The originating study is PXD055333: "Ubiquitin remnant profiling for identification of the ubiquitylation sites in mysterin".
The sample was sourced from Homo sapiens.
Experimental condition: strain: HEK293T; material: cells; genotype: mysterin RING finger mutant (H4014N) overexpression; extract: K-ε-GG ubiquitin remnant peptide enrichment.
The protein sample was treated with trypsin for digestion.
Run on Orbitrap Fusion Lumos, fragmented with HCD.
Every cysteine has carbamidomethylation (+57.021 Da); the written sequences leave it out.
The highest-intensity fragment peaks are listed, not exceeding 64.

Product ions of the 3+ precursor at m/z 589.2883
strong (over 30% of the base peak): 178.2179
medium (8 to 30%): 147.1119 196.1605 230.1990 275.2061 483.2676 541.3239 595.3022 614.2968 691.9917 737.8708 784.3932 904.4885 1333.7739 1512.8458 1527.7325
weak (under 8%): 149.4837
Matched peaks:
y1 +K 147.1119
y5 614.2968
y7 +GI 784.3932
y9(2+) +YK[GG] 595.3022
y12(2+) +GEV 737.8708
Top hit: GSFGEVYK[GG]GIDNHTK - fairly confident
Elemental formula: C77H116N22O26 | Calculated mass: 1764.8431 Da | Matched intensity: 26% | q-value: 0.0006 | Organism: Homo sapiens | Residues the ladder does not order: G1-F3, G4-V6, Y7-K8, G9-I10, D11-T14